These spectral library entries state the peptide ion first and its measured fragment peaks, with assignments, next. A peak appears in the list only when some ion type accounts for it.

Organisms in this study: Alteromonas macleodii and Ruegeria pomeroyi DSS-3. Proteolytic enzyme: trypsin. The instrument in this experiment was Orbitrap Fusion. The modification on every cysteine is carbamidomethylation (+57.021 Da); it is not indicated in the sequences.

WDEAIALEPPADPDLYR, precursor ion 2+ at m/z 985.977
159.09 | 0.117 = Imm-W
175.12 | 0.104 = y(1)
185.13 | 0.061 = internal-AI
201.09 | 0.056 = internal-EA
245.08 | 0.040 = internal-DE
302.11 | 0.123 = b(2)
314.17 | 0.048 = internal-EAI
316.11 | 0.171 = internal-DEA
429.20 | 0.085 = internal-DEAI
431.15 | 0.124 = b(3)
451.27 | 0.184 = y(3)
502.19 | 0.141 = b(4)
522.26 | 0.040 = y(9)²⁺
587.29 | 0.051 = a(5)
615.28 | 0.051 = b(5)
663.34 | 0.881 = y(5)
686.31 | 0.057 = b(6)
946.47 | 0.050 = y(8)
1043.51 | 1.000 = y(9)
1154.55 | 0.068 = y(10)-H2O
1172.55 | 0.156 = y(10)
1285.65 | 0.147 = y(11)
1356.68 | 0.200 = y(12)
1469.77 | 0.044 = y(13)
How sure: confident, 99%

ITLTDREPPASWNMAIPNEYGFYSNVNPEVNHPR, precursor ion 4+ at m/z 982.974
159.09 | 0.526 = Imm-W
175.12 | 0.211 = y(1)
187.14 | 0.206 = a(2)
215.14 | 0.287 = b(2)
272.17 | 0.492 = y(2)
341.15 | 0.367 = internal-PNE
409.23 | 0.145 = y(3)
523.27 | 0.208 = y(4)
622.34 | 0.169 = y(5)
741.36 | 0.303 = b(13)²⁺
806.89 | 0.215 = b(14)²⁺
829.44 | 0.345 = b(7)
848.43 | 0.789 = y(7)
962.47 | 0.587 = y(8)
1044.52 | 0.173 = y(9)-NH3
1058.48 | 0.156 = y(18)-NH3²⁺
1061.55 | 0.200 = y(9)
1066.99 | 1.000 = y(18)²⁺
1094.59 | 0.320 = b(10)
1163.60 | 0.162 = b(11)-H2O
1181.62 | 0.272 = b(11)
1262.62 | 0.290 = y(11)
1425.70 | 0.236 = y(12)
1629.78 | 0.191 = y(14)
How sure: confident, 99%

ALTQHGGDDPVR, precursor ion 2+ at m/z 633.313
157.13 | 0.328 = a(2)
175.12 | 0.347 = y(1)
185.13 | 0.066 = b(2)
371.24 | 1.000 = y(3)
426.70 | 0.338 = y(8)²⁺
486.27 | 0.166 = y(4)
541.26 | 0.126 = y(10)²⁺
715.34 | 0.410 = y(7)
852.40 | 0.344 = y(8)
How sure: confident, 99%

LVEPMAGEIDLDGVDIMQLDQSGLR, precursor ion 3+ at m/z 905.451
171.11 | 0.132 = internal-GL
175.12 | 0.673 = y(1)
185.16 | 0.416 = a(2)
201.12 | 0.294 = internal-VE-CO
213.16 | 0.373 = b(2)
229.12 | 0.428 = internal-VE
272.13 | 0.136 = internal-DGV
342.20 | 0.144 = b(3)
387.15 | 0.166 = internal-DGVD
432.25 | 0.323 = y(4)
560.31 | 0.553 = y(5)
599.29 | 0.173 = internal-PMAGEI
675.34 | 0.712 = y(6)
788.43 | 0.915 = y(7)
827.39 | 0.182 = b(8)
916.48 | 0.850 = y(8)
1047.51 | 1.000 = y(9)
1160.60 | 0.126 = y(10)
1275.64 | 0.513 = y(11)
How sure: confident, 99%